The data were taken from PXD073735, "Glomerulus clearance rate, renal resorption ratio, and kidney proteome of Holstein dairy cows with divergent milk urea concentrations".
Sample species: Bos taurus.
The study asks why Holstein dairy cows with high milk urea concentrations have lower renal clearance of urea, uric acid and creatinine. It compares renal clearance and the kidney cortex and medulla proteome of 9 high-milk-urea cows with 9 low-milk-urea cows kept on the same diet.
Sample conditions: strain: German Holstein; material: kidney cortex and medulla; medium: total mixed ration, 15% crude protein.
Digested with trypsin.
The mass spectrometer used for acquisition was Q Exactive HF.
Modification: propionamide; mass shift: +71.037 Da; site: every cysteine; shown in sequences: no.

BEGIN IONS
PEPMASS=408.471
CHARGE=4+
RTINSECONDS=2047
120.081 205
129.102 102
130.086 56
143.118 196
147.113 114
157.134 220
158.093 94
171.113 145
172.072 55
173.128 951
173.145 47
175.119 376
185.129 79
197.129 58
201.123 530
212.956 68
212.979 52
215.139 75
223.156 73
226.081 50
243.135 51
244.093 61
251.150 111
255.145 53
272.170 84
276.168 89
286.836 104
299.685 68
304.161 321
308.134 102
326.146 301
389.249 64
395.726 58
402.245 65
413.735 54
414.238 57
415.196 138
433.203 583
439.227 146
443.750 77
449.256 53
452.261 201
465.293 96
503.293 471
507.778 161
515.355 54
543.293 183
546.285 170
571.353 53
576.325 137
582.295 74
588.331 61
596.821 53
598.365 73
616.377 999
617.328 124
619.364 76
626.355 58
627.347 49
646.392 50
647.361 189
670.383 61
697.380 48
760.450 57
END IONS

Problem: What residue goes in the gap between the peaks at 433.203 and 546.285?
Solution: Difference 113.082, in line with leucine or isoleucine (L/I) (residue mass 113.084).

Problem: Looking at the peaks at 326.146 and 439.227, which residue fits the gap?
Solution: Spacing 113.081 -> leucine or isoleucine (L/I), residue mass 113.084.

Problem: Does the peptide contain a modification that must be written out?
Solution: No.

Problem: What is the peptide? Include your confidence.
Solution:
- TSHLPRPPQALEER	99%

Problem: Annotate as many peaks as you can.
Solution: 158.093 -> y1-NH3, 175.119 -> y1, 304.161 -> y2, 308.134 -> b3-H2O, 326.146 -> b3, 415.196 -> y3-H2O, 433.203 -> y3, 439.227 -> b4, 443.750 -> b8++, 507.778 -> b9++, 543.293 -> b10++, 546.285 -> y4, 576.325 -> int. PRPPQ, 596.821 -> y10++, 617.328 -> y5, 647.361 -> int. PRPPQA